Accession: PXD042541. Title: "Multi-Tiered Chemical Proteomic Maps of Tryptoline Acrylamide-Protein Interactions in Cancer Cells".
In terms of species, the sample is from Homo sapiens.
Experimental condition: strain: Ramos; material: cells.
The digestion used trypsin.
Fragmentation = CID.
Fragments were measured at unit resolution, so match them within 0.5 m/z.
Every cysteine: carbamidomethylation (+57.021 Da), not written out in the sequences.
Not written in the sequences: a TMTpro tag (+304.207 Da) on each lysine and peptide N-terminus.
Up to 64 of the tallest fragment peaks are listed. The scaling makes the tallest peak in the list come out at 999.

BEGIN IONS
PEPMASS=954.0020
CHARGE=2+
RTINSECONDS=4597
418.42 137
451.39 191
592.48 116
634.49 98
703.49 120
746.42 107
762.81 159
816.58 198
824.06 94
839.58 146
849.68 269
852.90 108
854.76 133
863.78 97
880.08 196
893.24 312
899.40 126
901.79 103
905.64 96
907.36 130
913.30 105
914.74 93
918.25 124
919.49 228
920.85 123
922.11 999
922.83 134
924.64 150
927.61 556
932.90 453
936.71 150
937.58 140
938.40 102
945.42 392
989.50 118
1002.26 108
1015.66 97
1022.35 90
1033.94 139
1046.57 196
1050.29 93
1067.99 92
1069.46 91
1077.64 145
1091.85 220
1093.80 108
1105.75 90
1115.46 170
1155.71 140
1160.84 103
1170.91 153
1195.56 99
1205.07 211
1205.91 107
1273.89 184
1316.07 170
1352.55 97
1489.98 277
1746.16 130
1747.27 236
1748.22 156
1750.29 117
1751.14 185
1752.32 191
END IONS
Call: LSESQLELNWNNR
Probability: 0.99
Modifications: only the fixed ones | Monoisotopic mass: 1905.9869 Da | Cleavages seen: 5 of 12 | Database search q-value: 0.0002 | Source protein: Cytokine receptor common subunit gamma (IL2RG, P31785) | Taxon: Homo sapiens | Measured neutral mass: 1905.989 Da
Marked peaks:
ion	m/z
y_5	703.49
y_6	816.58
y_10	1273.89
y_12	1489.98
b_1	418.42
b_3	634.49
b_5	849.68
b_7	1091.85
precursor-H2O^2	945.42